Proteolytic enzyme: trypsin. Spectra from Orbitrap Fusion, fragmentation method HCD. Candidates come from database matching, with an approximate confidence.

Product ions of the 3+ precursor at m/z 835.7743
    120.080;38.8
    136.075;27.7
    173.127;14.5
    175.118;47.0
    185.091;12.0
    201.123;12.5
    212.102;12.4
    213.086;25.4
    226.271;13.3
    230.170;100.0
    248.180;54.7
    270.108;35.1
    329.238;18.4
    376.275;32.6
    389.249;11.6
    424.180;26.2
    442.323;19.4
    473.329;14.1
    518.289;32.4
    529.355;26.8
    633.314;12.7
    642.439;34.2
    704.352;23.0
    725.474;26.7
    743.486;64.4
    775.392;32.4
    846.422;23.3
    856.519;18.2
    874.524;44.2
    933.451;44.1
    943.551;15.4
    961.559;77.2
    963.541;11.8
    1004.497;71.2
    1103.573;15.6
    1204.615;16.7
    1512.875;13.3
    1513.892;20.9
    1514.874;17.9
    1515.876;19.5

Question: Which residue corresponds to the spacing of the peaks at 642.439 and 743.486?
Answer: Subtraction gives 101.047, which matches the residue mass of threonine (T) (101.048).

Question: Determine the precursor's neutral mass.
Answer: First m/z − 1.00728, then × 3: 2504.301 Da.

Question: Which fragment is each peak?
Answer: y(1) at 175.118, y(3) at 389.249, y(4) at 518.289, y(5) at 633.314, y(6) at 704.352, y(7) at 775.392, y(8) at 846.422, y(9) at 933.451, y(10) at 1004.497, y(11) at 1103.573, y(12) at 1204.615, b(1) at 329.238, b(2) at 442.323, b(3) at 529.355, b(4) at 642.439, b(5) at 743.486, b(6) at 874.524, b(7) at 961.559, b(5)-H2O at 725.474, b(6)-H2O at 856.519, b(7)-H2O at 943.551, int. LS-CO at 173.127, int. SP at 185.091, int. LS at 201.123, int. PD at 213.086, int. PDG at 270.108, cleaved tag at 230.170

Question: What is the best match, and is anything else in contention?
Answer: [+229.1629]-VLSLTMSPDGATVASAAADETLR
ID confidence: 99%